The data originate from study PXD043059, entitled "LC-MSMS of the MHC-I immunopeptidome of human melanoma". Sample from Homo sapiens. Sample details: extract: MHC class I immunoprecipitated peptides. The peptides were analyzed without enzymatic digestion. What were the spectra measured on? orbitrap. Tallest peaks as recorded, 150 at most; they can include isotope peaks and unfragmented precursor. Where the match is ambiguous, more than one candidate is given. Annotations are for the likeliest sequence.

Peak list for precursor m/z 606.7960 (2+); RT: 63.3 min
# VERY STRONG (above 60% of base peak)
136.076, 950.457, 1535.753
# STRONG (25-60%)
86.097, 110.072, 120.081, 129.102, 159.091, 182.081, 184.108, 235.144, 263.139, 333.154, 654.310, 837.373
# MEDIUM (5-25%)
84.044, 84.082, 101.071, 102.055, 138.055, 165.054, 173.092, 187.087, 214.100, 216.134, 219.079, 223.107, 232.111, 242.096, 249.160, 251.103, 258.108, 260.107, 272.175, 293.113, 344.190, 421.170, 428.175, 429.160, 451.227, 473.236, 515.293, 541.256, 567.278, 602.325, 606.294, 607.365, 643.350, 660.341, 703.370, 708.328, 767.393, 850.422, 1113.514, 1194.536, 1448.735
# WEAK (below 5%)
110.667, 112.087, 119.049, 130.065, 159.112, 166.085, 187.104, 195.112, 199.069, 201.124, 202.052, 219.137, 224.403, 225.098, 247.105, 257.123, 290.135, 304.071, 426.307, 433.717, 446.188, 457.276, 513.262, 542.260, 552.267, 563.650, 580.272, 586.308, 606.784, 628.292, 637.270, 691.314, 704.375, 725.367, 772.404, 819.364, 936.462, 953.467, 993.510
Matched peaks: 166.09 -> y1+ +F, 451.23 -> y3+ +ER, 580.27 -> y4+ +E, 708.33 -> y5+ +Q, 837.37 -> y6+ +E, 950.46 -> y7+ +L, 1113.51 -> y8+ +Y, 263.14 -> b2+ +VY, 819.36 -> y6-H2O+, 235.14 -> a2+, 84.04 -> imm. E-H2O, 86.10 -> imm. L/I, 101.07 -> imm. Q, 102.06 -> imm. E, 112.09 -> imm. R-NH3, 120.08 -> imm. F, 136.08 -> imm. Y
Ranked matches: {"VYLEQEERF": "99%"}
Precursor error: -4.0 ppm
Explained intensity: 35%
Backbone bonds with an ion: 7 of 8
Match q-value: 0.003
Species: Homo sapiens
Order not fixed by the main ion series: E7-R8
Likely co-fragmented peptide: QMWISKQEY, charge 2, m/z 606.79; its peaks: 182.08 -> y1+, 260.11 -> b2+, 446.19 -> b3+, 567.28 -> y4+, 654.31 -> y5+, 767.39 -> y6+, 953.47 -> y7+